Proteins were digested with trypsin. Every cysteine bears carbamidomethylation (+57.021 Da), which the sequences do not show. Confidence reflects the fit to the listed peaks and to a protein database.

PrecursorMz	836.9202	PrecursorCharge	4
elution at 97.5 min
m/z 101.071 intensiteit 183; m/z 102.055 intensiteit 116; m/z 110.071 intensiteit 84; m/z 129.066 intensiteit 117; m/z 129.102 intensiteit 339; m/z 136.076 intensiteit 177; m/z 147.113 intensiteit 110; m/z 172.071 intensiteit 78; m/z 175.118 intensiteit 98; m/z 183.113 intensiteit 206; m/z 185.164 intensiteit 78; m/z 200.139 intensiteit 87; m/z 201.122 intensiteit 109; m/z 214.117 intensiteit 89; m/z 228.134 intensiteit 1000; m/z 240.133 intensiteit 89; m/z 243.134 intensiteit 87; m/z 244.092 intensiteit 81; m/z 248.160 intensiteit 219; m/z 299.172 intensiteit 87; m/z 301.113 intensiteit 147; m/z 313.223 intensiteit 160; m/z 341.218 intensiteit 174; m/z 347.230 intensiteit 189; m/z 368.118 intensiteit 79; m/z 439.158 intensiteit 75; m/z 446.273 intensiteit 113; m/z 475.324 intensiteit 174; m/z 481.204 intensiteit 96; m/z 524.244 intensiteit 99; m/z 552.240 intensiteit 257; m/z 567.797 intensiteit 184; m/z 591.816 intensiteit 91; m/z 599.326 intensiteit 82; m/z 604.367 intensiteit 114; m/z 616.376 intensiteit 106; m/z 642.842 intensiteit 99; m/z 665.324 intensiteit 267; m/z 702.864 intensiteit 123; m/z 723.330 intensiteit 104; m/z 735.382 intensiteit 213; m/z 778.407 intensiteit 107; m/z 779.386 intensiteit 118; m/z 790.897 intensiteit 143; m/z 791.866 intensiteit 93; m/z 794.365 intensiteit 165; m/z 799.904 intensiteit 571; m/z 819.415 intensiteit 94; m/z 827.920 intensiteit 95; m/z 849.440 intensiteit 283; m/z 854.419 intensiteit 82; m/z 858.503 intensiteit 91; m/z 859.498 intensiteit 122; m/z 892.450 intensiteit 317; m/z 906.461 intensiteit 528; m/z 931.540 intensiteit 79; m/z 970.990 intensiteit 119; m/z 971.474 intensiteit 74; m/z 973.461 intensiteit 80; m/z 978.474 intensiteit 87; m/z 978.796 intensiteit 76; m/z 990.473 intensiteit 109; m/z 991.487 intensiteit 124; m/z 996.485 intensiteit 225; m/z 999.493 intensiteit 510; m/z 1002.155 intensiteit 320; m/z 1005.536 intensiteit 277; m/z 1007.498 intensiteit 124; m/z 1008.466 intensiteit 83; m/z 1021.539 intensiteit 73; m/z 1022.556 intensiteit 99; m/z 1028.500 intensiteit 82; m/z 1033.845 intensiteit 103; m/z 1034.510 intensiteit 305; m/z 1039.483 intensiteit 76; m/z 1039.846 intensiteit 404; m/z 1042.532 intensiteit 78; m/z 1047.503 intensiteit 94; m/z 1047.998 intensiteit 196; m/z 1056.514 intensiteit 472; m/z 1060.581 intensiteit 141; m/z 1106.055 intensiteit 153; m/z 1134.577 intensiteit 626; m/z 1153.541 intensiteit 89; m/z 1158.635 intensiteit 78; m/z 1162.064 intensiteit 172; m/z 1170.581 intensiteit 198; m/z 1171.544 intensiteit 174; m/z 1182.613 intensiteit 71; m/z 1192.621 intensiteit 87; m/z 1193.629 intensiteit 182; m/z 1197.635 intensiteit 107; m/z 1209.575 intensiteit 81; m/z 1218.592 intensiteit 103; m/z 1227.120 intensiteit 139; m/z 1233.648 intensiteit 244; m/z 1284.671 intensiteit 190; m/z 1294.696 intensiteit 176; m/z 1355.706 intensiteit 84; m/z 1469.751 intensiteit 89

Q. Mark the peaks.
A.
mz,ion
147.113,y1 +K
248.160,y2 +T
347.230,y3 +V
475.324,y4 +K
604.367,y5 +E
931.540,y8 +EVV
1060.581,y9 +E
1197.635,y10 +H
599.326,y10++
1284.671,y11 +S
642.842,y11++
1355.706,y12 +A
1469.751,y13 +N
735.382,y13++
799.904,y14++ +E
849.440,y15++ +V
906.461,y16++ +N
970.990,y17++ +E
999.493,y18++ +G
1056.514,y19++ +N
1106.055,y20++ +V
1170.581,y21++ +E
1227.120,y22++ +I
978.474,y26+++
1002.155,y27+++ +A
1039.846,y28+++ +L
129.066,b2 +AG
228.134,b3 +V
341.218,b4 +L
892.450,b9
1005.536,b10 +I
1134.577,b11 +E
567.797,b11++
1233.648,b12 +V
702.864,b14++ +NG
129.102,y1-H2O
790.897,y14-H2O++
1047.503,y19-H2O++
1047.998,y19-NH3++
1162.064,y21-NH3++
1218.592,y22-NH3++
101.071,a2
200.139,a3
313.223,a4
172.071,int. NG
183.113,int. VT-H2O
201.122,int. VT
214.117,int. VN
243.134,int. IE
244.092,int. EN
301.113,int. NGE
368.118,int. DDH
439.158,int. ADDH
481.204,int. DDHL
102.055,Imm-E
110.071,Imm-H

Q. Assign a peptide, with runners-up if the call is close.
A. AGVLADDHLIEVNGENVENASHEEVVEKVTK
Match confidence: 0.99

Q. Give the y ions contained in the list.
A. y1, y2, y3, y4, y5, y8, y9, y10, y11, y12, y13, y14, y15, y16, y17, y18, y19, y20, y21, y22, y26, y27 and y28.

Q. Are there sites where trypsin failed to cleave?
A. 1, C-terminal to K28.